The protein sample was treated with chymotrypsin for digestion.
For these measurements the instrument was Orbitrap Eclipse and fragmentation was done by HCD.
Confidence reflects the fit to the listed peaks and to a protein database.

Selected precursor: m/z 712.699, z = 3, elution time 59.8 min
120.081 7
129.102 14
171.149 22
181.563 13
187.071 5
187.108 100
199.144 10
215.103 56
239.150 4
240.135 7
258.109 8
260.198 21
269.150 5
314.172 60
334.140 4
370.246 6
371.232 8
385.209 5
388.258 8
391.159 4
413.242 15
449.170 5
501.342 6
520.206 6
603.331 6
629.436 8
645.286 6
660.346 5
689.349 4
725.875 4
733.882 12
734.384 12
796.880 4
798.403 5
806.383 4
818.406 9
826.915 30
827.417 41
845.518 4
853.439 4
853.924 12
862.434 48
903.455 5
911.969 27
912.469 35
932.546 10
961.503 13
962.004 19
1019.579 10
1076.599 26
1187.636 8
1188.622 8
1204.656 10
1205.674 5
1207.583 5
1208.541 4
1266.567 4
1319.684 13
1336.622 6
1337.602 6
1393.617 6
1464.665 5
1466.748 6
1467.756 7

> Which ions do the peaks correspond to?
260.198: y2 +KL
388.258: y3 +Q
501.342: y4 +I
629.436: y5 +K
845.518: y7 +SE
932.546: y8 +S
1019.579: y9 +S
1076.599: y10 +G
1204.656: y11 +Q
1319.684: y12 +D
660.346: y12²⁺
1466.748: y13 +F
733.882: y13²⁺
798.403: y14²⁺ +E
826.915: y15²⁺ +G
862.434: y16²⁺ +A
911.969: y17²⁺ +V
961.503: y18²⁺ +V
215.103: b2 +DV
314.172: b3 +V
413.242: b4 +V
370.246: y3-H2O
371.232: y3-NH3
1187.636: y11-NH3
818.406: y15-NH3²⁺
853.924: y16-NH3²⁺
903.455: y17-NH3²⁺
187.108: a2
171.149: internal-VV-CO
187.071: internal-GE
199.144: internal-VV
258.109: internal-AGE
334.140: internal-GEF
449.170: internal-GEFD
520.206: internal-EFDQ
120.081: immonium F
734.384: y13²⁺ M+1
827.417: y15²⁺ M+1
912.469: y17²⁺ M+1
962.004: y18²⁺ M+1
1467.756: y13 M+1

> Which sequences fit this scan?
DVVVAGEFDQGSSSEKIQKL
Chance of being right: 99%
Alternatives: none close

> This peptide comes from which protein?
Chymotrypsinogen A (P00766, Bos taurus), residues 64 to 83.